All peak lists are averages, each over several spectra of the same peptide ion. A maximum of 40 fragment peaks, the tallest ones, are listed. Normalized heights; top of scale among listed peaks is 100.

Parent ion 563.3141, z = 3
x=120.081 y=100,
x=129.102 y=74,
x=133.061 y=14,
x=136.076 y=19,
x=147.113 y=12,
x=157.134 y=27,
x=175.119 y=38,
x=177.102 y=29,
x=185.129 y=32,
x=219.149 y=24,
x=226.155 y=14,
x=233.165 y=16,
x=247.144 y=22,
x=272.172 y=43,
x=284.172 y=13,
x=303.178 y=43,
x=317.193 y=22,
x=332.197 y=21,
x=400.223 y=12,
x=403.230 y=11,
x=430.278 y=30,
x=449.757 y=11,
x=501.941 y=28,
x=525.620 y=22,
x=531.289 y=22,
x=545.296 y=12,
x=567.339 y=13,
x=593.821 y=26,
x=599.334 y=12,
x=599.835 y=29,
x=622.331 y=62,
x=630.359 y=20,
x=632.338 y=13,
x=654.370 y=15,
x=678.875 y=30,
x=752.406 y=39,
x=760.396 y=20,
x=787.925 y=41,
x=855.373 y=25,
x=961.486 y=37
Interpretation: IAFLGPKGSYSHLAAR
Assignment confidence: 99%
Modifications: none
Monoisotopic mass: 1686.9206 Da
Source protein: Bifunctional chorismate mutase/prephenate dehydratase (pheA, P0A9J8)
Organism: Escherichia coli
Residues whose order the peaks leave open: G8-Y10
Annotation: 175.119 -> y1; 317.193 -> y3; 430.278 -> y4; 567.339 -> y5; 284.172 -> y5^2; 654.370 -> y6; 961.486 -> y9; 545.296 -> y10^2; 593.821 -> y11^2; 622.331 -> y12^2; 678.875 -> y13^2; 752.406 -> y14^2; 501.941 -> y14^3; 787.925 -> y15^2; 525.620 -> y15^3; 185.129 -> b2; 332.197 -> b3; 157.134 -> a2; 226.155 -> int PK; 120.081 -> immonium F; 136.076 -> immonium Y

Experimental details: Taxon: Escherichia coli. Peptide fragmentation: HCD.